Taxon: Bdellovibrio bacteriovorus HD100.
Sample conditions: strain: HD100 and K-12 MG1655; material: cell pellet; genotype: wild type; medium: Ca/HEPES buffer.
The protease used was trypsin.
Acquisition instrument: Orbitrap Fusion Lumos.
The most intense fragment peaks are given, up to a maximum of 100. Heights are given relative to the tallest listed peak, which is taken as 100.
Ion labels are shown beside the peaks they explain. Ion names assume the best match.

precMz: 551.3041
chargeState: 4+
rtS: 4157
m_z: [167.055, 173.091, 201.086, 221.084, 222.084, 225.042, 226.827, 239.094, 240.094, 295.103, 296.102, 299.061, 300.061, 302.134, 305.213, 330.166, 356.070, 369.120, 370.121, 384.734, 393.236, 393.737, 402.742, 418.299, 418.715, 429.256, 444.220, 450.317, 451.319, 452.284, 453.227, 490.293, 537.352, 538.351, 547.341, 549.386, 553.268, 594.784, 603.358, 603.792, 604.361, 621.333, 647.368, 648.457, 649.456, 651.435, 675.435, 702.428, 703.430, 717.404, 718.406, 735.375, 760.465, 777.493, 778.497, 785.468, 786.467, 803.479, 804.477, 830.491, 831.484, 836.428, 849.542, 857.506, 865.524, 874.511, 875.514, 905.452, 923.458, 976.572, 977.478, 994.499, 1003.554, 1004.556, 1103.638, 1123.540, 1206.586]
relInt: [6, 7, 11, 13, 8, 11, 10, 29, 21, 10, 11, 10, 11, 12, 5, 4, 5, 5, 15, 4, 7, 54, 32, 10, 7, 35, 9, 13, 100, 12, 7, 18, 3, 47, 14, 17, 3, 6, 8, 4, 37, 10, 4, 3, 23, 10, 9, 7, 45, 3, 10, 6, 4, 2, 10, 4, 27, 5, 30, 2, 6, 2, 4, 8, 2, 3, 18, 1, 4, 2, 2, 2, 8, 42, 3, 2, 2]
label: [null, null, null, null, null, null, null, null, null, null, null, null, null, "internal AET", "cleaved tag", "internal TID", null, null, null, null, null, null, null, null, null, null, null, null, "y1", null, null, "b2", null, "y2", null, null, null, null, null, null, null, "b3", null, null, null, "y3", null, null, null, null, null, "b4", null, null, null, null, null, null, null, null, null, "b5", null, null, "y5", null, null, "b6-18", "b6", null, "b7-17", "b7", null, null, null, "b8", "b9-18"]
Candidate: [TMTpro]-GQMNTSAETIDVLSK[TMTpro]
Est. probability: 99%
Alternative assignments: -
Monoisotopic mass: 2201.1859 Da | Precursor mass error: +0.6 ppm | Intensity explained: 23% | Backbone bonds with an ion: 11 of 14 | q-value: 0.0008 | From protein: Transcription factor CBF/NF-Y/archaeal histone domain-containing protein (Bd0055, Q6MRM1) | Organism: Bdellovibrio bacteriovorus | Precursor neutral mass: 2201.187 Da | Order not fixed by the main ion series: G1-Q2, T9-I10, D11-V12
Probably co-isolated: [TMTpro]-LEGVTAEVVK[TMTpro]/3 at m/z 551.67, with b2 547.341, b3 604.361, y3 649.456, b4 703.430, y4 778.497, b5 804.477, b6 875.514, b7 1004.556